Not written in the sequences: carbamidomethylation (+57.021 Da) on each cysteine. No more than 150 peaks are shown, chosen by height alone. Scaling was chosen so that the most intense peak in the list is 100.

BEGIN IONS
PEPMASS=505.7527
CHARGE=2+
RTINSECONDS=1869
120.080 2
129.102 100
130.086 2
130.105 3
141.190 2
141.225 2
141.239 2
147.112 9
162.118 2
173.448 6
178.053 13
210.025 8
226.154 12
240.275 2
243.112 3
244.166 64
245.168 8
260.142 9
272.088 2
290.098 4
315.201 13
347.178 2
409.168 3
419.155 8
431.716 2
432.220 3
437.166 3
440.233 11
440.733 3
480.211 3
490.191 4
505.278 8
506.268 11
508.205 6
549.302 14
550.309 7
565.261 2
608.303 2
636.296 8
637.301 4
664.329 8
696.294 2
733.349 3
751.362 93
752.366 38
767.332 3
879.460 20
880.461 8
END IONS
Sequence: MKSDSFAPK, 99%
Modified residues: none
Monoisotopic mass: 1009.4903 Da
Matched intensity: 82%
Bonds covered: 7 of 8
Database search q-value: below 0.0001
From protein: Thyroid hormone receptor-associated protein 3 (THRAP3, Q9Y2W1)
Location: 388-396
Measured neutral mass: 1009.491 Da
Residues whose order the peaks leave open: S5-F6
Identified fragments: immonium F = 120.08, y1-H2O = 129.10, y1-NH3 = 130.09, y1-H2O M+1 = 130.11, y1 = 147.11, y2-H2O = 226.15, b2-NH3 = 243.11, y2 = 244.17, y2 M+1 = 245.17, b2 = 260.14, internal-SDS-H2O = 272.09, internal-SDS = 290.10, y3 = 315.20, b3 = 347.18, y8-NH3 2+ = 431.72, internal-SDSF = 437.17, y8 2+ = 440.23, y8 2+ M+1 = 440.73, y5 = 549.30, y5 M+1 = 550.31, y6 = 664.33, b6 = 696.29, y7-H2O = 733.35, y7 = 751.36, y7 M+1 = 752.37, b7 = 767.33, y8 = 879.46, y8 M+1 = 880.46

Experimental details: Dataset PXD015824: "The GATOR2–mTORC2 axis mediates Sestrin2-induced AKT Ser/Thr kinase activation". The sample derives from Homo sapiens. The sample: strain: HepG2; material: cell lysate; extract: anti-Flag pull-down; time: 24 h after adenovirus. Peptides were produced with trypsin as the protease. The spectra come from Orbitrap Fusion, and fragmentation was by HCD.